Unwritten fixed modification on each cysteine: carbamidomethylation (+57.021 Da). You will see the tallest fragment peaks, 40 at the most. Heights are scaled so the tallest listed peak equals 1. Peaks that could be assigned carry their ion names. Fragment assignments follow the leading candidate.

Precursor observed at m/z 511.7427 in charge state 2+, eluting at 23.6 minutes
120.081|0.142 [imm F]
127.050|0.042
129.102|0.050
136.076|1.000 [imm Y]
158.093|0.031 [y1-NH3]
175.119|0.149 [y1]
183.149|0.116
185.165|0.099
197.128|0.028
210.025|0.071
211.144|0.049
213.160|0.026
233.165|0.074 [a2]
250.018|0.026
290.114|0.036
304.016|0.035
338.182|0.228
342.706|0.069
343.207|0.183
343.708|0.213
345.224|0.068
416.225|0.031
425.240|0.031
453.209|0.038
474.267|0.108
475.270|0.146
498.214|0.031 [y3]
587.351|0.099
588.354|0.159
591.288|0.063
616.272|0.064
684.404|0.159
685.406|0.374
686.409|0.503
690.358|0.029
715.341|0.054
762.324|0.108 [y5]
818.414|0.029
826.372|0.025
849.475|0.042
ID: FLTYYCR, probability 85%
Chemical formula: C48H67N11O12S
Error: +1.7 ppm
Bond coverage: 3 of 6
From protein: Probable inactive 1-aminocyclopropane-1-carboxylate synthase-like protein 2 (ACCSL, Q4AC99)
Location: 220-226
Protein's organism: Homo sapiens
Precursor neutral mass: 1021.471 Da
Probable co-eluting peptide: GDYPLEAVR, 2+, precursor 510.26. Ions: 345.224 y3, 474.267 y4, 587.351 y5, 684.404 y6

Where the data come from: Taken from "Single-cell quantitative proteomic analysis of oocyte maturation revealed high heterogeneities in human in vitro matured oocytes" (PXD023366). The sample derives from Homo sapiens. Recorded for this sample: material: oocyte (single cell); time: metaphase II; treatment: in vivo maturation. Protease: trypsin. Acquisition details: instrument Q Exactive HF, fragmentation HCD.